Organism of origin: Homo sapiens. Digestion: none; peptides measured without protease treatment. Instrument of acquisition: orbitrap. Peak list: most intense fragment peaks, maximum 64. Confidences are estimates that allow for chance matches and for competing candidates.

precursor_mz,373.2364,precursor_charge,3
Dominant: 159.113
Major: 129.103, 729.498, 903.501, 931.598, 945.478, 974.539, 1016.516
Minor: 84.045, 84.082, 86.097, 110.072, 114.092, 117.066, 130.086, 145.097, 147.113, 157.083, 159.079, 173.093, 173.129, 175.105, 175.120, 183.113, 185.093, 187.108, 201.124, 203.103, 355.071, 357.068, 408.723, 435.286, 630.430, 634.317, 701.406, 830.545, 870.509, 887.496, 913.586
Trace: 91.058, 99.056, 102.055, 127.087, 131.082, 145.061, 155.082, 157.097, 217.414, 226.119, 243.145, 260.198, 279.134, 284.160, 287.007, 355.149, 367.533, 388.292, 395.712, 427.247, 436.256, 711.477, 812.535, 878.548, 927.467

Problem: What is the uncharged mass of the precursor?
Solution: First m/z − 1.00728, then × 3: 1116.687 Da.

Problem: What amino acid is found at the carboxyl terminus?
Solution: Lysine, symbol K.

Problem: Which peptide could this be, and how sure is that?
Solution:
1. SVTTVNKKLK (99%)

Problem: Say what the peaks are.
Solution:
mz,ion
84.082,imm. K-NH3
86.097,imm. L/I
129.103,y1-H2O
130.086,y1-NH3
147.113,y1
159.113,a2
187.108,b2
260.198,y2
388.292,y3
630.430,y5
729.498,y6
812.535,y7-H2O
830.545,y7
913.586,y8-H2O
931.598,y8

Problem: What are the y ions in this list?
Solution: y1, y2, y3, y5, y6, y7 and y8.

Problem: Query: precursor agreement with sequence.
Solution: A theoretical m/z of 373.2362 puts the error at +0.6 ppm.

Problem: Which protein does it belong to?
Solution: PWWP domain-containing protein 2A (PWWP2A, Q96N64), residues 357 to 366.

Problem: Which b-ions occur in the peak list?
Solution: b2.